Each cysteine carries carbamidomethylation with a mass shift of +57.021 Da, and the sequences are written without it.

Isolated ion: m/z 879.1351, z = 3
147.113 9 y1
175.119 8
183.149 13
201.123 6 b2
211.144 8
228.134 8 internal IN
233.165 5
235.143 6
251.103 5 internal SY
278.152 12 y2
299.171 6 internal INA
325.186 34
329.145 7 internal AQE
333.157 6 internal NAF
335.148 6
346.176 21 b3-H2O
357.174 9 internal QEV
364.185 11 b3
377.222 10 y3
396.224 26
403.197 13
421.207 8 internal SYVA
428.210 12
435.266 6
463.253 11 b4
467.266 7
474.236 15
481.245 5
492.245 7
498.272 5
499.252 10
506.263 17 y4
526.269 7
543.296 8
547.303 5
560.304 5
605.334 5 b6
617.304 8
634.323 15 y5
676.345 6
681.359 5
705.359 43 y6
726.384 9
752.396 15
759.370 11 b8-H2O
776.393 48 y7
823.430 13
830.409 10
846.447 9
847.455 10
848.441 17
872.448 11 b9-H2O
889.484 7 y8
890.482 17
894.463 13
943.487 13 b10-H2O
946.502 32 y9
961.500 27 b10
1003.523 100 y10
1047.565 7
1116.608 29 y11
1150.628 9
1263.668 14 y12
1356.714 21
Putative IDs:
- LSYVAAGDLAP[Oxidation]INAFIGGLAAQEVMK (firm)
PTMs: oxidation on P11 | Chemical formula: C119H191N29O36S | Calculated monoisotopic mass: 2634.3727 Da | Error: +4.1 ppm | Share of listed intensity explained: 57% | Protein: Ubiquitin-like modifier-activating enzyme 1 (Uba1, G3IBG3)

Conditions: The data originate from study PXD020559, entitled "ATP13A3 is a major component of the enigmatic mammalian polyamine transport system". Source organism: Cricetulus griseus. Experimental condition: strain: CHO cells; material: cells; extract: membrane fraction. The protein sample was treated with trypsin for digestion. What were the spectra measured on? Q Exactive HF. Fragment m/z values are singly charged equivalents where a charge could be assigned, and as recorded otherwise.